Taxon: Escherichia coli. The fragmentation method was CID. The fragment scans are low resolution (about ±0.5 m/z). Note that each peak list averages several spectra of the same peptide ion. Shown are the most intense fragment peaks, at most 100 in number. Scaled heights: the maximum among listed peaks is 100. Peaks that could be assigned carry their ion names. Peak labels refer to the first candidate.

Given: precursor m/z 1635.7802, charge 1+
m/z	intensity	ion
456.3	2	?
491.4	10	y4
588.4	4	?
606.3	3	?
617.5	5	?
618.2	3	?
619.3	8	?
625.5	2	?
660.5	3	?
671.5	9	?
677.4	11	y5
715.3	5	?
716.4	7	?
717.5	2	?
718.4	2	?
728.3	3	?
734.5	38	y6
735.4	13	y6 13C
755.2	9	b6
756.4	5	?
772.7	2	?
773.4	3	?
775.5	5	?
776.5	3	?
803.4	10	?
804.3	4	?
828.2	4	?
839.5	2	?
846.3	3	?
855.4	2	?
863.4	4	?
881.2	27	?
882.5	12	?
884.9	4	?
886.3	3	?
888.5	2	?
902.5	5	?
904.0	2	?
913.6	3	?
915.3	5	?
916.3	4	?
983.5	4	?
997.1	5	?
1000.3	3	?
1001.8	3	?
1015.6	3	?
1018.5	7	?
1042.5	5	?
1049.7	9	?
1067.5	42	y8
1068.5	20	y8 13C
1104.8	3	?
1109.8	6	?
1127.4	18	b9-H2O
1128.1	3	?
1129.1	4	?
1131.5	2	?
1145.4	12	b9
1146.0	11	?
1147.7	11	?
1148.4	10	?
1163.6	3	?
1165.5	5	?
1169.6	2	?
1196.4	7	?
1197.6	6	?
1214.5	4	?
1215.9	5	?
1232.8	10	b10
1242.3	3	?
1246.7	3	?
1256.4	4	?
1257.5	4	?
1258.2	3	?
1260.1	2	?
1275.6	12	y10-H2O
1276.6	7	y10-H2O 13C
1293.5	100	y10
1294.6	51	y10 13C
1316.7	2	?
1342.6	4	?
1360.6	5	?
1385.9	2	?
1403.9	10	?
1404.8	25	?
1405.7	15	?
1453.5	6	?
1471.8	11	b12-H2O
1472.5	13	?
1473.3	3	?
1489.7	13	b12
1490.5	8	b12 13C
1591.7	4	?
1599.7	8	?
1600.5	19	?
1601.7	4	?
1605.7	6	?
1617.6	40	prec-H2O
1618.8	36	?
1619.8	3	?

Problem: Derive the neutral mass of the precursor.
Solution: It comes to 1634.773 Da, via (m/z − 1.00728) × 1.

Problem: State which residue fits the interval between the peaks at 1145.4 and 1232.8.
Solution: The spacing comes out at 87.4. That corresponds to serine (S), residue mass 87.0.

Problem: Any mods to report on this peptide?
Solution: None to report.

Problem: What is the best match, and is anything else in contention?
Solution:
#1 LTQPEWFGWSQEK (confidence 0.99)

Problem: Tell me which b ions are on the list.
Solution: b6, b9, b10 and b12.

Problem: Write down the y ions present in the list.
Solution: y4, y5, y6, y8 and y10.

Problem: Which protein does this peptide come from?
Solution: Periplasmic oligopeptide-binding protein OppA (oppA, P23843), residues 353 to 365.

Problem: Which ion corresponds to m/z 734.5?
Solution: The m/z 734.5 peak is y6, meaning the last 6 residues (GWSQEK), charge 1+.